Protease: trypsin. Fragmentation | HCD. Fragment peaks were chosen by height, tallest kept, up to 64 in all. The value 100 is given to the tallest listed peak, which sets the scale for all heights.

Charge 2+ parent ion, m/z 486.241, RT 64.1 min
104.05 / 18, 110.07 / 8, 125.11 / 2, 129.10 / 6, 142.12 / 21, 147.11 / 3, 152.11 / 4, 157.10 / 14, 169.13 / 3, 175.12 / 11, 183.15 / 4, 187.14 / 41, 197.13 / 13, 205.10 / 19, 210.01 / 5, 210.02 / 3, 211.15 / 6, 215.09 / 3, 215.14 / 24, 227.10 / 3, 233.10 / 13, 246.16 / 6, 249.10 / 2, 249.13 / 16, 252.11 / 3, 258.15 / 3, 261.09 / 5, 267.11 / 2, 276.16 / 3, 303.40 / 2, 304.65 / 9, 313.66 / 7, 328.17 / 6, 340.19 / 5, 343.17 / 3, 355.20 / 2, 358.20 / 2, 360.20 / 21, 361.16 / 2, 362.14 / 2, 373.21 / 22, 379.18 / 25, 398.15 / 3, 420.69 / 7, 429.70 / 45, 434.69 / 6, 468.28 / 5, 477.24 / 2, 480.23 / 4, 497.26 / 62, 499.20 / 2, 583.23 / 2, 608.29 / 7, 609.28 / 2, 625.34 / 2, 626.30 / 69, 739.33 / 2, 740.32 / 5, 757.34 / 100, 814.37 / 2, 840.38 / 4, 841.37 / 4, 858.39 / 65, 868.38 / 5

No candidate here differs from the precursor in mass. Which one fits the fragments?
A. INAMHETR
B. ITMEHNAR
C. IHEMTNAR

Answer: B, ITMEHNAR. Matching the b and y ions to the spectrum gives 3 for A, 12 for B and 6 for C.

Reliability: very high, 99%
Fragment assignments:
175.12,y1
246.16,y2
360.20,y3
497.26,y4
249.13,y4²⁺
626.30,y5
313.66,y5²⁺
757.34,y6
379.18,y6²⁺
858.39,y7
429.70,y7²⁺
215.14,b2
343.17,y3-NH3
480.23,y4-NH3
608.29,y5-H2O
609.28,y5-NH3
304.65,y5-H2O²⁺
739.33,y6-H2O
740.32,y6-NH3
840.38,y7-H2O
841.37,y7-NH3
420.69,y7-H2O²⁺
197.13,b2-H2O
328.17,b3-H2O
187.14,a2
477.24,parent-H2O²⁺
205.10,int TM-CO
215.09,int TM-H2O
233.10,int TM
249.10,int EH-H2O
252.11,int HN
261.09,int ME
267.11,int EH
362.14,int TME
398.15,int MEH
499.20,int TMEH
104.05,immonium M
110.07,immonium H